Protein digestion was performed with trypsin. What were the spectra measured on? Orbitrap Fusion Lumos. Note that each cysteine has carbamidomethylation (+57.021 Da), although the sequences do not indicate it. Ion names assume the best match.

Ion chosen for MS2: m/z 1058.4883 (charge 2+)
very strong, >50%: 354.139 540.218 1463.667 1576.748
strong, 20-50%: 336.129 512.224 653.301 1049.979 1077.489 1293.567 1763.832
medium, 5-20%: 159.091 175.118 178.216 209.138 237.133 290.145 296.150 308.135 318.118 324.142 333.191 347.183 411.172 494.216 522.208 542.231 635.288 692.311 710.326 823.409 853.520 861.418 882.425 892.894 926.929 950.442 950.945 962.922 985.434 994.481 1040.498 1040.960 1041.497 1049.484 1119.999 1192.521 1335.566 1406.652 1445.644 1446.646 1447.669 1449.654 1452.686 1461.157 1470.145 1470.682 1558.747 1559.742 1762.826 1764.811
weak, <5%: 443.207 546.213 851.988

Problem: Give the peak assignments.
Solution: y2 +WK at 333.191, y6 at 861.418, y8 +SE at 1077.489, y9 +D at 1192.521, y10 +T at 1293.567, y11 +L at 1406.652, y12 +G at 1463.667, y13 +I at 1576.748, y14 +W at 1762.826, y15++ +H at 950.442, b3 +ESH at 354.139, b4 +W at 540.218, b5 +I at 653.301, b6 +G at 710.326, b7 +L at 823.409, b16++ at 985.434, y12-H2O at 1445.644, y12-NH3 at 1446.646, y13-H2O at 1558.747, y13-NH3 at 1559.742, b3-H2O at 336.129, b4-H2O at 522.208, b5-H2O at 635.288, b6-H2O at 692.311, a4 at 512.224, prec-H2O++ at 1049.484, prec-NH3++ at 1049.979, internal-HW-CO at 296.150, internal-HW at 324.142, immonium W at 159.091, y15++ iso1 at 950.945, y14 iso1 at 1763.832

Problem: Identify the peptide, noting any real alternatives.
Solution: ESHWIGLTDSERENEWK
Probability correct: 99%